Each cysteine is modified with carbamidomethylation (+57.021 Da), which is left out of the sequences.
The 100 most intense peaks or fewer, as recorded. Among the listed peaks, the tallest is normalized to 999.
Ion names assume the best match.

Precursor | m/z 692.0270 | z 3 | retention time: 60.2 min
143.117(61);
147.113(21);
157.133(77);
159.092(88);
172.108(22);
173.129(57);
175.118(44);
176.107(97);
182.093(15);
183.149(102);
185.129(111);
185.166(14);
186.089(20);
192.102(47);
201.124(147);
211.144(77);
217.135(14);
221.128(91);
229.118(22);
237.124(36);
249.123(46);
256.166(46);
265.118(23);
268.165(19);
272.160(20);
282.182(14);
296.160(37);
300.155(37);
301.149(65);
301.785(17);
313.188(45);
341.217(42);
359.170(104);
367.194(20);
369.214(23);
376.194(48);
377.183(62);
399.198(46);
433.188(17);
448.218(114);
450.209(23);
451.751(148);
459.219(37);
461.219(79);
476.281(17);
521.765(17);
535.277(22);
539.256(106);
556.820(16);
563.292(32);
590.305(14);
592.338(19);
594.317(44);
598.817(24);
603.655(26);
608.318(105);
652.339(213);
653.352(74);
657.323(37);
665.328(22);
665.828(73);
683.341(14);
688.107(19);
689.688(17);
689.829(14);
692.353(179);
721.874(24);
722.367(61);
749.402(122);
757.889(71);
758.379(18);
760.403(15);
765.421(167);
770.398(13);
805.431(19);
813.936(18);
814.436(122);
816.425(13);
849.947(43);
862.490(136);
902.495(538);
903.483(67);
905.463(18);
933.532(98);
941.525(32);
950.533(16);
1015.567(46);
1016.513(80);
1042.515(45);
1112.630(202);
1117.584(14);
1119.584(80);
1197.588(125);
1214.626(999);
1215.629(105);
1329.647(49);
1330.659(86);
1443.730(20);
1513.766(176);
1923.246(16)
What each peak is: 175.118 = y(1) +R; 376.194 = y(3) +SN; 539.256 = y(4) +Y; 652.339 = y(5) +L; 765.421 = y(6) +I; 902.495 = y(7) +H; 451.751 = y(7) 2+; 1016.513 = y(8) +N; 1117.584 = y(9) +T; 1214.626 = y(10) +P; 1329.647 = y(11) +D; 665.328 = y(11) 2+; 721.874 = y(12) 2+ +L; 1513.766 = y(13) +A; 813.936 = y(14) 2+ +I; 249.123 = b(2) +FT; 377.183 = b(3) +Q; 448.218 = b(4) +A; 849.947 = b(15) 2+; 1197.588 = y(10)-NH3; 598.817 = y(10)-H2O 2+; 805.431 = y(14)-NH3 2+; 359.170 = b(3)-H2O; 221.128 = a(2); 157.133 = AI-CO internal; 185.129 = AI internal; 229.118 = LD internal; 256.166 = AIA internal; 300.155 = ALD internal; 301.149 = TQA internal; 313.188 = QAI internal; 450.209 = PTNH internal; 563.292 = PTNHI internal; 1215.629 = y(10) isotope
Proposed peptide: FTQAIALDPTNHILYSNR, probability 0.99
Monoisotopic mass: 2073.0643 Da | Cleavages seen: 15 of 17 | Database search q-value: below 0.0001 | Organism: Sordaria macrospora
Apparently also in the isolation window: SLAPLPITDTVTR, 2+, precursor 692.40. Ions: 201.124 = b(2); 272.160 = b(3); 369.214 = b(4); 476.281 = y(4); 692.353 = y(6); 1112.630 = y(10)

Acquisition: The origin of the sample is Sordaria macrospora. Cleaved with trypsin.